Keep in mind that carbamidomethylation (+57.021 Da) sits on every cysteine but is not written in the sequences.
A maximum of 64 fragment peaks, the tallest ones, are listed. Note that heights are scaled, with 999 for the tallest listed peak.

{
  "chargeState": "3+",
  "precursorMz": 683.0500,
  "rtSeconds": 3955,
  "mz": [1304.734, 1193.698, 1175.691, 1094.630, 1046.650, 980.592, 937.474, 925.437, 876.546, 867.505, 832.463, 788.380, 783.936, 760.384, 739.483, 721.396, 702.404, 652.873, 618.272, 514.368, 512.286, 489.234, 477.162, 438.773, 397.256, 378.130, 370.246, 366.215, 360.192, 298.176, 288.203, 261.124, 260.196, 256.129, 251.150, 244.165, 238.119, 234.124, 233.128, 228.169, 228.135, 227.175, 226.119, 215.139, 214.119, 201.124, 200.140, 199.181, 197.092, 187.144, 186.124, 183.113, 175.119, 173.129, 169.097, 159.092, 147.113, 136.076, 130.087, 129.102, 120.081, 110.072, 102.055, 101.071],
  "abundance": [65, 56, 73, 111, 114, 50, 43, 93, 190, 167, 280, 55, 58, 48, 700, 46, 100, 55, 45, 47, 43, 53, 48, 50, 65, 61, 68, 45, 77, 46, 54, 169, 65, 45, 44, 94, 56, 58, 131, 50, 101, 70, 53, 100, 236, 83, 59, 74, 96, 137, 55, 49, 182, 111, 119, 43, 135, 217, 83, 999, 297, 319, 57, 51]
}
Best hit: [+27.9949]-QVKPYVEEGLHPQIIIR (moderate, 70%); QVK[+27.9949]PYVEEGLHPQIIIR (very weak, 10%)
The fragments leave the site open.
Peak identities, taking the likeliest candidate: 101.071: imm(Q) | 102.055: imm(E) | 110.072: imm(H) | 136.076: imm(Y) | 175.119: y1+ | 228.135: a2+ | 238.119: b2-H2O+ | 256.129: b2+ | 288.203: y2+ | 360.192: internal PYV | 366.215: b3-H2O+ | 370.246: y6++ | 438.773: y7++ | 489.234: internal PYVE | 514.368: y4+ | 652.873: y11++ | 702.404: y12++ | 739.483: y6+ | 783.936: y13++ | 832.463: y14++ | 876.546: y7+ | 1046.650: y9+ | 1175.691: y10+ | 1304.734: y11+

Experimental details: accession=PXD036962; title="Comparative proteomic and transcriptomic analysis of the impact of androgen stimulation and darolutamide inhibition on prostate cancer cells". The sample comes from Homo sapiens. Recorded for this sample: strain: VCaP; material: prostate cancer cell line. The digestion used trypsin. For these measurements the instrument was Q Exactive Plus and fragmentation was done by HCD.